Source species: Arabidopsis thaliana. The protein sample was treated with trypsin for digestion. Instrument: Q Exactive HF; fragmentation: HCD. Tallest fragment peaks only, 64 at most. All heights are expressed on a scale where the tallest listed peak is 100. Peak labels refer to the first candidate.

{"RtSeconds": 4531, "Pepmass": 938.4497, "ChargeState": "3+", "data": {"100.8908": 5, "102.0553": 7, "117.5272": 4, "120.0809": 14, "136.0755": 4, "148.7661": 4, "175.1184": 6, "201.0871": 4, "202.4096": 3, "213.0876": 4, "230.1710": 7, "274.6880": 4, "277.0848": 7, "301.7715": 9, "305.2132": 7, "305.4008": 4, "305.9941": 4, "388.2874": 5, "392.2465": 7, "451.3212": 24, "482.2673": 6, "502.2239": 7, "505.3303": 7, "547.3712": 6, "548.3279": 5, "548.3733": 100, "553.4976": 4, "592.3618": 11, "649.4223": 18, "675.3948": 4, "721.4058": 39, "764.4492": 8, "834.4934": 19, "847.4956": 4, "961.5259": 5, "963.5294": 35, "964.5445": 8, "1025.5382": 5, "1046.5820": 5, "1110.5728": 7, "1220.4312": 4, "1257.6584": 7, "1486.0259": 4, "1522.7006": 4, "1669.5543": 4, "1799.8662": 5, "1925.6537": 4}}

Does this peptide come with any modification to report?
Yes. Modification(s): a TMTpro tag on the N-terminus, oxidation on M7, oxidation on M15 and a TMTpro tag on K19.

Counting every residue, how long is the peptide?
19 residues long.

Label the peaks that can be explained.
- y1 +K(tmtpro), 451.3212
- y2 +P, 548.3733
- y2^2, 274.6880
- y3 +T, 649.4223
- y4 +D, 764.4492
- y6 +NM(ox), 1025.5382
- b1 +(tmtpro)-S, 392.2465
- b2 +L, 505.3303
- b3 +S, 592.3618
- b4 +E, 721.4058
- b5 +L, 834.4934
- b6 +E, 963.5294
- b7 +M(ox), 1110.5728
- b8 +F, 1257.6584
- y6-CH4SO, 961.5259
- int EM(ox), 277.0848
- immonium E, 102.0553
- immonium F, 120.0809
- tag ion, 305.2132

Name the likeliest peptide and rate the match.
(tmtpro)-SLSELEM(ox)FTEDGENM(ox)DTPK(tmtpro) (confident)

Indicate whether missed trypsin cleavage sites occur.
Zero missed sites.

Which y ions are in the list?
y1, y2, y3, y4 and y6.

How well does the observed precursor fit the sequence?
Calculation gives m/z 938.4499, hence an error of -0.3 ppm.